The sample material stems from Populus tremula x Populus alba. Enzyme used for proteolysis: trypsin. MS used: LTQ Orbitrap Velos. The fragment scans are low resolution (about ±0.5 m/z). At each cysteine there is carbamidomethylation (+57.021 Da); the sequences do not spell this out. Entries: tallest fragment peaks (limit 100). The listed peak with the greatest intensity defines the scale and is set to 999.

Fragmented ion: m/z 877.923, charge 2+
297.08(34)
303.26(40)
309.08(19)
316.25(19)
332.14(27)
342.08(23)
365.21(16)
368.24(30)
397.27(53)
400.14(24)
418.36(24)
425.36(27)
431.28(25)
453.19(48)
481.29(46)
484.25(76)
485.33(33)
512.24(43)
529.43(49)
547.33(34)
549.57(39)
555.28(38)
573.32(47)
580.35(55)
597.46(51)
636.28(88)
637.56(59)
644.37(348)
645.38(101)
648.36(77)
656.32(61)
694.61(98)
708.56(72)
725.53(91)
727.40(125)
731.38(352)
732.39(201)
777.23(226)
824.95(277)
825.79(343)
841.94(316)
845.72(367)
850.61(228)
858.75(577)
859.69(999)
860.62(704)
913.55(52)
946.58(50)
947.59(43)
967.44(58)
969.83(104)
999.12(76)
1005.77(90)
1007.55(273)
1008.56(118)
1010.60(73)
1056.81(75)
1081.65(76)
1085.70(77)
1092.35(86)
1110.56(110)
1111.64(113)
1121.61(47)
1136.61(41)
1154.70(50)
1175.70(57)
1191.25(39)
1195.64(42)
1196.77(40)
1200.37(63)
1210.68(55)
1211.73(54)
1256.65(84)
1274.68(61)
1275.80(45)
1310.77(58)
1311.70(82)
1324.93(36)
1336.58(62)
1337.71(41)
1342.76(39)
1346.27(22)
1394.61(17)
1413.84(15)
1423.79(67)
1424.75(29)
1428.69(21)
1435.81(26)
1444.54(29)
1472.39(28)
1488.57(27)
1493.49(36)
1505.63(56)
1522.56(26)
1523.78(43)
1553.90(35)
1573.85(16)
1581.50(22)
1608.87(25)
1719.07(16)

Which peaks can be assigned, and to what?
ion	m/z
y(3)	397.27
y(5)	555.28
y(6)	656.32
y(13)^2+	694.61
b(4)	297.08
b(13)	1200.37
a(6)	453.19
y(7) or b(8)	727.40
y(8) or b(9)	841.94

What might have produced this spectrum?
1) [Gln->pyro-Glu]-QAGGAIVM[Oxidation]DADATSALHK - very strong

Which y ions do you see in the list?
y3, y5, y6 and y13.

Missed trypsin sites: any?
None present.

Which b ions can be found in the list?
b4 and b13.

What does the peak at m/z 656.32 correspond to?
m/z 656.32 is identified as y(6), representing the last 6 residues (TSALHK), charge 1+.